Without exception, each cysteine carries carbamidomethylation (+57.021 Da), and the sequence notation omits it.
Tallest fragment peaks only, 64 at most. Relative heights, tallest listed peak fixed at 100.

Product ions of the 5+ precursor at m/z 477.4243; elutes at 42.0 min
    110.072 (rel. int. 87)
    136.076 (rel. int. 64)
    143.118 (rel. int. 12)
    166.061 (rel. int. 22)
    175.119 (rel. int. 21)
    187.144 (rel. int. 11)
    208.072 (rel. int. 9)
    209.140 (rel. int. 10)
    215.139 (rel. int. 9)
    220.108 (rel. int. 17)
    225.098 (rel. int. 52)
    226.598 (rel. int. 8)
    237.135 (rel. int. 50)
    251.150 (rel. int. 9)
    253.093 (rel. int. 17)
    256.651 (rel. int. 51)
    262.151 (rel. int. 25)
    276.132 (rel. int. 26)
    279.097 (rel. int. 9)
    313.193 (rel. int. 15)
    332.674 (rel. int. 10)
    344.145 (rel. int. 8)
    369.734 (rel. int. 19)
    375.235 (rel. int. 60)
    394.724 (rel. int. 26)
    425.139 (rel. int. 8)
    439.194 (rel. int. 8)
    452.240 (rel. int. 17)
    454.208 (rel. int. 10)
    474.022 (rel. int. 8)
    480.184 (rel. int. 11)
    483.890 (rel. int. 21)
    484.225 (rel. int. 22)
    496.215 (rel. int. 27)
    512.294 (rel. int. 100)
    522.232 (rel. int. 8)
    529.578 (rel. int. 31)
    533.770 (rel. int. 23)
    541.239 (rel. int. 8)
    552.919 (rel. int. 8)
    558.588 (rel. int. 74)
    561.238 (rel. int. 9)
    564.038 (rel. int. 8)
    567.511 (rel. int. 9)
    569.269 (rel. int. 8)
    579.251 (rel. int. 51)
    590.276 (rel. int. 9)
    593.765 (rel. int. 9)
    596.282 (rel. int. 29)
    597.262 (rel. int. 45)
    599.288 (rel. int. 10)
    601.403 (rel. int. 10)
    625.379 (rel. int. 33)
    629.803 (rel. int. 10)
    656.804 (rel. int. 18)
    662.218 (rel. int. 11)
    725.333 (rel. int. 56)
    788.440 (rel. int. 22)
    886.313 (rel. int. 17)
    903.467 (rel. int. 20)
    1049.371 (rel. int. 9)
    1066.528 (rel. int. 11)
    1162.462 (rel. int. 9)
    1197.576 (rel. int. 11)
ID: VHSDGTISHHDMYDYLHLSR
Confidence: very high
Backbone bonds with an ion: 17 of 19
Residues the ladder does not order: V1-H2, S3-D4
Assigned peaks:
y4 512.29
imm H 110.07
y13³⁺ 558.59
imm Y 136.08
y3 375.24
y11²⁺ 725.33
internal HS 225.10
y4²⁺ 256.65
b6-H2O 579.25
b2 237.14
b6 597.26
y5 625.38
y12³⁺ 529.58
y14³⁺ 596.28
b5 496.22
y6²⁺ 394.72
y2 262.15
y8²⁺ 533.77
y6 788.44
y11³⁺ M+1 484.23
y11³⁺ 483.89
y1 175.12
y7 903.47
y10²⁺ 656.80
internal HD 253.09
y7²⁺ 452.24
y5²⁺ 313.19
y9 1197.58
internal TI-CO 187.14
y8 1066.53
a2 209.14
y9²⁺ 599.29
internal LH 251.15
internal TI 215.14
b11²⁺ 593.77
internal YD 279.10
parent-NH3⁵⁺ 474.02
a6 569.27
b4 439.19

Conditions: Biological source: Homo sapiens. Ion dissociation was performed by HCD.